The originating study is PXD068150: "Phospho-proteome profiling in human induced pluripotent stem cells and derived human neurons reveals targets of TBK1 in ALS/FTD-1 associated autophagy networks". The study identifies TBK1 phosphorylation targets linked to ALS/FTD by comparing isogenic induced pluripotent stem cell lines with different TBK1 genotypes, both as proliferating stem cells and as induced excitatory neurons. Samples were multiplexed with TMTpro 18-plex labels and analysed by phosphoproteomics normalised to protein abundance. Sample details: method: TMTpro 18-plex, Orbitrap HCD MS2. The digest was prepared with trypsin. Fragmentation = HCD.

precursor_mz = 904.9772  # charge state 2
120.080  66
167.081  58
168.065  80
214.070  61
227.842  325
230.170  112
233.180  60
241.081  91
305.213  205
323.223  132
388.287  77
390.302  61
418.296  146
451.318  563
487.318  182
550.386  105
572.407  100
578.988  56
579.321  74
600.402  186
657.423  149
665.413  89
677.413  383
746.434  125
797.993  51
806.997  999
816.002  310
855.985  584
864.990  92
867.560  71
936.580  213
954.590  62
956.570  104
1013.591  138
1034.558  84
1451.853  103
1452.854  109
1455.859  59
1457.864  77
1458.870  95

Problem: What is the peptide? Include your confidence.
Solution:
1) [TMTpro]-LS[Phospho]LGPLS[Phospho]PEK[TMTpro] [very strong, 99%]

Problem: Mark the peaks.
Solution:
305.213 → cleaved tag
390.302 → a1
418.296 → b1
451.318 → y1
487.318 → b2-H3PO4
600.402 → b3-H3PO4
657.423 → b4-H3PO4
677.413 → y3
746.434 → y4-H3PO4
855.985 → parent-H3PO4++
867.560 → b6-H3PO4
956.570 → y6-H3PO4
1013.591 → y7-H3PO4
1034.558 → b7-H3PO4

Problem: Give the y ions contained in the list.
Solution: y1 and y3.

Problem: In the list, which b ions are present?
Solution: b1.

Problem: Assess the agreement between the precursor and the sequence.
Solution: By calculation the m/z is 904.9764, which means an error of +0.8 ppm.